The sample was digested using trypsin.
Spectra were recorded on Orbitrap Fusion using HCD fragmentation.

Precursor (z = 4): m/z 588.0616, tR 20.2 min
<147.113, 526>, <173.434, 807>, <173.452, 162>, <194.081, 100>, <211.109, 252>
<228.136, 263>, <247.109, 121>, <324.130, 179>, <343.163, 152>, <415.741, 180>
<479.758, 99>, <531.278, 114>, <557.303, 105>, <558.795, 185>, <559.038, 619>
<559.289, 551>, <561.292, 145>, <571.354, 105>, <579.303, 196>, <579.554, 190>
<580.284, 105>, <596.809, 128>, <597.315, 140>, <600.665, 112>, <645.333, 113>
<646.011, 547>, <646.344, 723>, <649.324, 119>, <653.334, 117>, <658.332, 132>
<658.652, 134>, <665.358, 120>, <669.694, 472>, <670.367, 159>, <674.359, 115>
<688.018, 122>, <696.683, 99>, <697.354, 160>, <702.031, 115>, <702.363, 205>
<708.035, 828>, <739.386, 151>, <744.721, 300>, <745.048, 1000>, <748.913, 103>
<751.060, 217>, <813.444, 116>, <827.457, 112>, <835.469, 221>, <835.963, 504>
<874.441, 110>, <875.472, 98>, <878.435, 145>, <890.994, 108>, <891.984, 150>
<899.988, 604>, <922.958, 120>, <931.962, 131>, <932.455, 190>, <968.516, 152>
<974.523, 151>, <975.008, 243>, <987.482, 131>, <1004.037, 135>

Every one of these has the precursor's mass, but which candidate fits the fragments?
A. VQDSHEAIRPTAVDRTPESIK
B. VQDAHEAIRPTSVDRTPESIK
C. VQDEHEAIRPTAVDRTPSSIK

Candidate B. Matching b and y ions: 13 for A, 15 for B and 7 for C.

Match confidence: very high, 99%
Peak identities: y1 +K 147.113; y7^2+ 415.741; y12^2+ 665.358; y15^2+ +AIR 835.469; y16^2+ +E 899.988; y17^2+ +H 968.516; y17^3+ 646.011; y18^2+ +A 1004.037; y18^3+ 669.694; y19^3+ +D 708.035; y19^4+ 531.278; b2 +VQ 228.136; b3 +D 343.163; b10^2+ 559.289; b12^2+ +TS 653.334; b19^3+ 697.354; y7-17 813.444; y16-18^2+ 890.994; b2-17 211.109; int(DAH) 324.130; y17^3+ isotope 646.344